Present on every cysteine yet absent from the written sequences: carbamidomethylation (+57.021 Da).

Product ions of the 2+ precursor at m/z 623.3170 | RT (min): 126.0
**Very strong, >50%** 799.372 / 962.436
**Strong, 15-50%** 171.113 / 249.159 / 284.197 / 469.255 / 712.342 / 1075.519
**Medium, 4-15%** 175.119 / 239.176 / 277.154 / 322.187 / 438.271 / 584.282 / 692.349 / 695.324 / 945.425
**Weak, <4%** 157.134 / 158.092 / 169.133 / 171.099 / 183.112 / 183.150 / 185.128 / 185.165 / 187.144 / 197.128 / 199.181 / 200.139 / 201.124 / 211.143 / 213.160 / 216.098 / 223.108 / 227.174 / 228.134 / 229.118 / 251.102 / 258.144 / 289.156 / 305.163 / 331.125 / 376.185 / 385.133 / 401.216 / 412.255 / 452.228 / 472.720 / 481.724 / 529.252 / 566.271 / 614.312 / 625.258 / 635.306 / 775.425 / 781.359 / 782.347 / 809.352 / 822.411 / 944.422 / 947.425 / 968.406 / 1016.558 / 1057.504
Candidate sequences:
- GLLYSQDFFR	99%
PTMs: none; Calculated monoisotopic mass: 1244.6190 Da; Mass error: +0.4 ppm; Intensity explained: 80%; Backbone bonds with an ion: 8 of 9; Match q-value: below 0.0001; Source protein: CRISPR-associated protein Cmr3 (aq_386, O66707); Location: 156-165; Protein's organism: Aquifex aeolicus; Neutral mass: 1244.619 Da
Peaks accounted for:
y1-NH3 158.092
b2 171.113
y1 175.119
int. LL-CO 199.181
int. SQ 216.098
int. YS-CO 223.108
int. LL 227.174
int. LY-CO 249.159
int. YS 251.102
int. LY 277.154
b3 284.197
y2-NH3 305.163
y2 322.187
int. SQD 331.125
y3-NH3 452.228
y3 469.255
y7-H2O^2 472.720
y7^2 481.724
y4-H2O 566.271
y4 584.282
precursor-H2O^2 614.312
y5 712.342
y6-H2O 781.359
y6-NH3 782.347
y6 799.372
y7-H2O 944.422
y7 962.436
y8-H2O 1057.504
y8 1075.519

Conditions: Sample organism: Aquifex aeolicus. Recorded for this sample: strain: VF5; material: cells; medium: SME mineral medium with H2/CO2 and thiosulfate; time: late exponential phase; extract: soluble fraction. Proteolysis: trypsin. Fragment spectra were generated by HCD and measured on Q Exactive.